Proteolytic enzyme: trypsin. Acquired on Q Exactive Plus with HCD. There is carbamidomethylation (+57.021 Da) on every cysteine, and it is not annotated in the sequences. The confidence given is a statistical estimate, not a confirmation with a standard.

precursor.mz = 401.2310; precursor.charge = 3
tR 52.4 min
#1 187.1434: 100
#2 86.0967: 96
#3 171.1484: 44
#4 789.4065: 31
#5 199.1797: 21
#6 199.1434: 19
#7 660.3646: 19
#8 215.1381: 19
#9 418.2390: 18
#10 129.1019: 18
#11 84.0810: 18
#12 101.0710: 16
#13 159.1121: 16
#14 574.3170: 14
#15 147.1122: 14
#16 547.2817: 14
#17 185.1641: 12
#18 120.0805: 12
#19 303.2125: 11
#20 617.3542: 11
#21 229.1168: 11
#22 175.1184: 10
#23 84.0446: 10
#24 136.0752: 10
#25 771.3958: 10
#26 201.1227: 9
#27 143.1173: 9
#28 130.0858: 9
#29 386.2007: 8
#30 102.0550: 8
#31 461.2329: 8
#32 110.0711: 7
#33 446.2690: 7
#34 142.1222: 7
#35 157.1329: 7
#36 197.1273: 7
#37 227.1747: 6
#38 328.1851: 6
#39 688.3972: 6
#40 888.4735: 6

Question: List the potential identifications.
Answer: TIVVELEDRK (99%)

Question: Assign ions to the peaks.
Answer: 84.0446 [imm(E-H2O)] | 84.0810 [imm(K-NH3)] | 86.0967 [imm(L/I)] | 102.0550 [imm(E)] | 129.1019 [y1-H2O] | 130.0858 [y1-NH3] | 147.1122 [y1] | 171.1484 [int(VV-CO)] | 187.1434 [a2] | 197.1273 [b2-H2O] | 199.1434 [int(VV)] | 201.1227 [int(VE-CO)] | 215.1381 [b2] | 229.1168 [int(VE)] | 303.2125 [y2] | 328.1851 [int(VVE)] | 386.2007 [y6-H2O++] | 418.2390 [y3] | 547.2817 [y4] | 660.3646 [y5] | 771.3958 [y6-H2O] | 789.4065 [y6] | 888.4735 [y7]

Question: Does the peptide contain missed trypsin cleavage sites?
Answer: n = 1; after R9.

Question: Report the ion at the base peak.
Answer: Peak at m/z 187.1434, assigned a2: the first 2 residues (TI), charge 1+, minus CO.

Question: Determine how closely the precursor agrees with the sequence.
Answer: Theoretical m/z = 401.2311, thus error = -0.2 ppm.